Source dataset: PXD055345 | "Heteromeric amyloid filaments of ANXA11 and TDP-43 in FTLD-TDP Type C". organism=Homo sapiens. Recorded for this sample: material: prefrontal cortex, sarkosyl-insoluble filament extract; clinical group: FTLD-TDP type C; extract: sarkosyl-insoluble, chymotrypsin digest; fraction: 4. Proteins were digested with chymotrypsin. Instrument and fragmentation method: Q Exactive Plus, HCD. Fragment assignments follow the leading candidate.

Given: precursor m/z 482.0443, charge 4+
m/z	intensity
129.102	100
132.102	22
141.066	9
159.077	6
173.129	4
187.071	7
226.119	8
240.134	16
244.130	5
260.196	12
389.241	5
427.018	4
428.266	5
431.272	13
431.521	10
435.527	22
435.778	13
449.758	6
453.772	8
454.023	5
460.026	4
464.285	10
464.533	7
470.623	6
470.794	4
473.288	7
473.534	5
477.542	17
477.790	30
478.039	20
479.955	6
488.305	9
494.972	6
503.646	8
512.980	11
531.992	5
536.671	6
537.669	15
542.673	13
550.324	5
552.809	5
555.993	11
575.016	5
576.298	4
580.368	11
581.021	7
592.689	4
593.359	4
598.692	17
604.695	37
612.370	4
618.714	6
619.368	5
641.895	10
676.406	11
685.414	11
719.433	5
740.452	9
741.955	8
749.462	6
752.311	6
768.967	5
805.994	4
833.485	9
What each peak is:
y1 +L: 132.10
y2 +K: 260.20
y3 +E: 389.24
y4 +V: 488.31
y11(2+): 641.90
y11(3+): 428.27
y12(2+) +S: 685.41
y13(2+) +I: 741.96
y13(3+): 494.97
y14(2+) +K: 805.99
y14(3+): 537.67
y15(3+) +K: 580.37
y15(4+): 435.53
y16(3+) +D: 618.71
y16(4+): 464.29
b2 +AD: 187.07
b13(2+): 719.43
b13(3+): 479.96
b14(2+) +V: 768.97
b14(3+): 512.98
b15(2+) +E: 833.49
b15(3+): 555.99
b16(3+) +K: 598.69
y12-18(2+): 676.41
a2: 159.08
precursor-18(4+): 477.54
precursor-17(4+): 477.79
y15(4+) M+1: 435.78
y16(4+) M+1: 464.53
precursor-17(4+) M+1: 478.04
Suggested sequence: ADKKISPKRDKGLVEKL
Match confidence: 99%
Modifications: none
Elemental formula: C85H153N25O25
Theoretical neutral mass: 1924.1469 Da
Matched intensity: 49%
Cleavages seen: 10 of 16
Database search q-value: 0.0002